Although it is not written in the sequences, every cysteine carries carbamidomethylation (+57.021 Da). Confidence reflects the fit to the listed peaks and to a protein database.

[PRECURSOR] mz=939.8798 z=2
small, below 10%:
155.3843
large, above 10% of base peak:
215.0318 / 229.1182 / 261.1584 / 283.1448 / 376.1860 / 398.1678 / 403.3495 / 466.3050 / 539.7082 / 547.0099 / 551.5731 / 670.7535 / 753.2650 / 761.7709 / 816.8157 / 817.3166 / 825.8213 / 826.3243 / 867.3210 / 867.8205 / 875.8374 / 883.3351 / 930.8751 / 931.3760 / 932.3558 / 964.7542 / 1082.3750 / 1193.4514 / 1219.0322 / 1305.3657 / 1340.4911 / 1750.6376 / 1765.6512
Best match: IDFYFDENPYFENK with a calcium ion in place of two protons (+37.947 Da) (unlocalised)
Chance of being right: 90%
Neutral mass: 1877.745 Da
Identified fragments:
229.1182  b2
261.1584  y2
376.1860  b3
670.7535  y10(2+)
816.8157  y12-18(2+)
817.3166  y12-17(2+)
825.8213  y12(2+)
826.3243  y12(2+)+i
883.3351  y13(2+)
930.8751  p-18(2+)
931.3760  p-17(2+)
1082.3750  b8
1193.4514  y9
1340.4911  y10
1765.6512  y13

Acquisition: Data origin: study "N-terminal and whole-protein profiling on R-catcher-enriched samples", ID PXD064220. The sample is from Homo sapiens. Experimental condition: material: cell line lysate, R-catcher-enriched proteins; treatment: R-catcher pull-down (N-terminal arginylation binder); extract: whole-protein tryptic digest, high-pH RPLC fractionated; fraction: high-pH fraction 03. The proteins underwent trypsin digestion. Spectra from Q Exactive, fragmentation method HCD.